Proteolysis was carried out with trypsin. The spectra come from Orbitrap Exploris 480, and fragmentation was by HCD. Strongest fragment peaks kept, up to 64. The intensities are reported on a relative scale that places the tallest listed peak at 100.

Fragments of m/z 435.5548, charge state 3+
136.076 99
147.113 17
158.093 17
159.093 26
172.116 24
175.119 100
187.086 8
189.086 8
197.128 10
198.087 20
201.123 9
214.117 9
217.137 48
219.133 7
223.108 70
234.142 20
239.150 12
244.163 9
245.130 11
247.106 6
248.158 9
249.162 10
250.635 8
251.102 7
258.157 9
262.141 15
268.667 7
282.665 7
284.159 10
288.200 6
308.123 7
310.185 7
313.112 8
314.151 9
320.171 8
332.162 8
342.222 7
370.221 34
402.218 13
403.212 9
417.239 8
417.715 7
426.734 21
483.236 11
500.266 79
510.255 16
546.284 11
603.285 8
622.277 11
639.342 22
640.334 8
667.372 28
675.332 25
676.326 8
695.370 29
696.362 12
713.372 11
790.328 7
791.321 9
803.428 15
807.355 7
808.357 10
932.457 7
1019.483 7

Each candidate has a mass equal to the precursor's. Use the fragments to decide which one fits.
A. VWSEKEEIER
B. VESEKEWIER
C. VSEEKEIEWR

VWSEKEEIER, listed as A.

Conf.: secure, 99%
Peaks accounted for: y1 175.12 | int(KEEI) 500.27 | imm W 159.09 | y5 675.33 | y1-NH3 158.09 | y8++ 510.26 | y6 803.43 | y6++ 402.22 | y4 546.28 | a2 258.16 | y9++ 603.29 | y3 417.24 | y8 1019.48 | y7 932.46